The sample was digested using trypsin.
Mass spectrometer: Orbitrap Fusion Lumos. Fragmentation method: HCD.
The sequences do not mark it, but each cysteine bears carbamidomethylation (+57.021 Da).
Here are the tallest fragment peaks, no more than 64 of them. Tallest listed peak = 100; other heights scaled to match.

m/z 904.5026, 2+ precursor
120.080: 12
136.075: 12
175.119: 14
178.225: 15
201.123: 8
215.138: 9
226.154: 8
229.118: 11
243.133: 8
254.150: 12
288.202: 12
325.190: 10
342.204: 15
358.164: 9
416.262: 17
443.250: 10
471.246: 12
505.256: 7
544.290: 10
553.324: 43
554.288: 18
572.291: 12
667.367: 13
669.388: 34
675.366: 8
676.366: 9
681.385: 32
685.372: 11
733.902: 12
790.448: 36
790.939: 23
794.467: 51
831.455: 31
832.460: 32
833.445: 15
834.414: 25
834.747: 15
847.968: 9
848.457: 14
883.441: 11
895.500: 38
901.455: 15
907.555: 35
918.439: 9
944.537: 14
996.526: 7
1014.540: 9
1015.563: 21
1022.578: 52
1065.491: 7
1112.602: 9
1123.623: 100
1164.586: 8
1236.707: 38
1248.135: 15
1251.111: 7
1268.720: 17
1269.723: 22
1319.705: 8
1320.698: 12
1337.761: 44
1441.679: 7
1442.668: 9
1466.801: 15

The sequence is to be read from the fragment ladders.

The neutral mass is 1806.991 Da for the 2+ precursor at m/z 904.5026.

Stepping through the y ions from the C-terminus, beginning from water plus a proton (19.018):
y1 175.119: +156.101 = R
y2 288.202: +113.083 = L/I
y3 416.262: +128.060 = Q
y4 553.324: +137.062 = H
y5 681.385: +128.061 = Q
y6 794.467: +113.082 = L/I
y7 907.555: +113.088 = L/I
y8 1022.578: +115.023 = D
y9 1123.623: +101.045 = T
y10 1236.707: +113.084 = L/I
y11 1337.761: +101.054 = T
y12 1466.801: +129.040 = E
Subtract the last y ion from the whole peptide (MH+): 341.20 = an unread stretch

We read the b series from the N-terminus, starting from a proton (1.007):
b2 229.118: +228.111 = a mass that would fit D + L/I, or E + V, or M + P
b3 342.204: +113.086 = L/I
b4 471.246: +129.042 = E
b5 572.291: +101.045 = T
b6 685.372: +113.081 = L/I
b8 901.455: +216.083 = a mass that would fit D + T, or E + S
b9 1014.540: +113.085 = L/I

These steps get as far as [gap 228.111]LETLTDLLQHQLR, leaving the gaps open. L is written for L/I.

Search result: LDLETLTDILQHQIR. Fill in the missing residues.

- LD: calculated 228.111, observed 228.111
Peptide mass: 1806.984 Da (calculated).

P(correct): 99%
Peaks accounted for:
y1: 175.119
y2: 288.202
y3: 416.262
y4: 553.324
y5: 681.385
y6: 794.467
y7: 907.555
y8: 1022.578
y9: 1123.623
y10: 1236.707
y11: 1337.761
y11 2+: 669.388
y12: 1466.801
y12 2+: 733.902
y13 2+: 790.448
y14 2+: 847.968
b2: 229.118
b3: 342.204
b4: 471.246
b5: 572.291
b6: 685.372
b8: 901.455
b9: 1014.540
b5-H2O: 554.288
b6-H2O: 667.367
b8-H2O: 883.441
b9-H2O: 996.526
a2: 201.123
a4: 443.250
precursor-H2O 2+: 895.500
TL internal: 215.138
LE internal: 243.133
DLE internal: 358.164